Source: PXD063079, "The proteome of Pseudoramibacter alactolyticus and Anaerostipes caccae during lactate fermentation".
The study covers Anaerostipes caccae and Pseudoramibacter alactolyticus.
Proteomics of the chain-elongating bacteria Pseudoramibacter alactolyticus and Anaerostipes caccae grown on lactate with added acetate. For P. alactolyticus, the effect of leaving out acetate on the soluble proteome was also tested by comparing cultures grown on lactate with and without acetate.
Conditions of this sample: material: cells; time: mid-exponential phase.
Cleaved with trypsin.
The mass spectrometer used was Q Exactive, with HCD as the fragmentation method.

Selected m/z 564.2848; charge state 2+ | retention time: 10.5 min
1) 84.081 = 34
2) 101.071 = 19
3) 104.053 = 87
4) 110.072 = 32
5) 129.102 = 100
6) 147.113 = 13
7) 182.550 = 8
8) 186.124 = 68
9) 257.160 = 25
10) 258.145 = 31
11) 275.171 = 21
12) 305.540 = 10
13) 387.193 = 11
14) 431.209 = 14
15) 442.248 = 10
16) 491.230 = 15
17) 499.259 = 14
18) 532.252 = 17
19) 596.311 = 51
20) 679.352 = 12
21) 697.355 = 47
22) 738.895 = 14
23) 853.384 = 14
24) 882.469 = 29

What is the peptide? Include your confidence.
1. GGMGKTPSHQK, probability 99%

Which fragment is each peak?
147.11: y1+ | 275.17: y2+ | 499.26: y4+ | 596.31: y5+ | 697.36: y6+ | 882.47: y8+ | 431.21: b5+ | 532.25: b6+ | 853.38: b9+ | 491.23: b10++ | 129.10: y1-H2O+ | 257.16: y2-H2O+ | 258.15: y2-NH3+ | 679.35: y6-H2O+ | 186.12: internal GK | 84.08: imm K-NH3 | 101.07: imm Q | 104.05: imm M | 110.07: imm H

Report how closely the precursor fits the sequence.
Calculation gives m/z 564.2849, hence an error of -0.2 ppm.

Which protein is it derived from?
Pyruvate:ferredoxin oxidoreductase (nifJ, E6MEU9, Pseudoramibacter alactolyticus), residues 1088 to 1098.